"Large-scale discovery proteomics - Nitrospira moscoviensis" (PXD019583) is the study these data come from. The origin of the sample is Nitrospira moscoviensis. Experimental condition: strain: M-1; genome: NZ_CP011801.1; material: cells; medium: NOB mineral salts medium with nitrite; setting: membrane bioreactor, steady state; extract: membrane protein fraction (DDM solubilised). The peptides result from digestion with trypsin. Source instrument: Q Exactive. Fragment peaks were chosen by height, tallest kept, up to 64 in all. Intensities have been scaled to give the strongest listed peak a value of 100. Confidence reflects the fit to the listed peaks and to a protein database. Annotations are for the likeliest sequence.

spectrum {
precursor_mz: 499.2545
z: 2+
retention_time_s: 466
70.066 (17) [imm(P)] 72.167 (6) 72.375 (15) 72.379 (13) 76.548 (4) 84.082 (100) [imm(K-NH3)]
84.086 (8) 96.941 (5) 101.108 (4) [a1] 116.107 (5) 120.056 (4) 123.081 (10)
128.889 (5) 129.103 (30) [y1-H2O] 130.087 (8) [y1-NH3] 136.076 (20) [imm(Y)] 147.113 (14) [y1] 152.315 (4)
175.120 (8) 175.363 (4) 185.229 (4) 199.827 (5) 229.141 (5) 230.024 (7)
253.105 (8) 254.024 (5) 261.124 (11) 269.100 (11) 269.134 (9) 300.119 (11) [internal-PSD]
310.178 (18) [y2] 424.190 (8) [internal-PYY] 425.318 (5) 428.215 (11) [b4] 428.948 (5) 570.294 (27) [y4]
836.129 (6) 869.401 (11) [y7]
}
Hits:
1. KPSDPYYK, 98%
PTMs: none
Precursor error: +2.8 ppm
Explained intensity: 62%
Backbone bonds with an ion: 4 of 7
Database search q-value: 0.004
Neutral mass: 996.494 Da
Peptide ends: one end was not made by the enzyme